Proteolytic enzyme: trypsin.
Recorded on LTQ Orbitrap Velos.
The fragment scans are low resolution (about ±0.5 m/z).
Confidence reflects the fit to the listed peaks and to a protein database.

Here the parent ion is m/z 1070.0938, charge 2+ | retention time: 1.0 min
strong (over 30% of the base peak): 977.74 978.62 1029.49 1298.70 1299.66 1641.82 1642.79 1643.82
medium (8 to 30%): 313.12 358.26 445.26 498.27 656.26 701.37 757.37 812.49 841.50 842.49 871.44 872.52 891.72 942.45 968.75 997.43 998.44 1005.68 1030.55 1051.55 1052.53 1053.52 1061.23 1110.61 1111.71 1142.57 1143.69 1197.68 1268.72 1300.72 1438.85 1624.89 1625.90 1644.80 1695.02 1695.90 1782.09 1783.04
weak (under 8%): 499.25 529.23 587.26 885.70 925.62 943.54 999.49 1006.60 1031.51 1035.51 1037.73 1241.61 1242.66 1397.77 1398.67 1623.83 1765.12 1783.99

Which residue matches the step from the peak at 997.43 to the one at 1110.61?
A residue mass of 113.08, that of leucine or isoleucine (L/I), matches the observed gap of 113.18.

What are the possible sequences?
GKPSKPFVGVLSAGINAASPNK - near certain

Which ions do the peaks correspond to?
1641.82 is y17, 977.74 is y20²⁺, 1642.79 is y17 isotope, 1298.70 is y14, 1299.66 is y14 isotope, 1029.49 is y11, 997.43 is b10, 498.27 is b5, 1142.57 is y12, 1030.55 is y11 isotope, 871.44 is y9, 1782.09 is b19, 1143.69 is y12 isotope, 942.45 is y10, 1783.04 is b19 isotope, 841.50 is b8, 1110.61 is b11, 701.37 is y7, 1268.72 is b13, 1624.89 is y17-NH3, 998.44 is b10 isotope, 1695.02 is b18, 1061.23 is parent-H2O²⁺, 445.26 is y4, 1197.68 is b12, 1625.90 is y17-NH3 isotope, 1695.90 is b18 isotope, 1438.85 is b15, 812.49 is b17²⁺ or y17-H2O²⁺, 891.72 is b19²⁺, 358.26 is y3, 872.52 is y9 isotope, 885.70 is y18²⁺, 1397.77 is y15, 1241.61 is y13, 943.54 is y10 isotope, 587.26 is y6, 1242.66 is y13 isotope, 1765.12 is b19-NH3, 1398.67 is y15 isotope

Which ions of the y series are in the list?
y3, y4, y6, y7, y9, y10, y11, y12, y13, y14, y15, y17, y18 and y20.

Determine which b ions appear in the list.
b5, b8, b10, b11, b12, b13, b15, b18 and b19.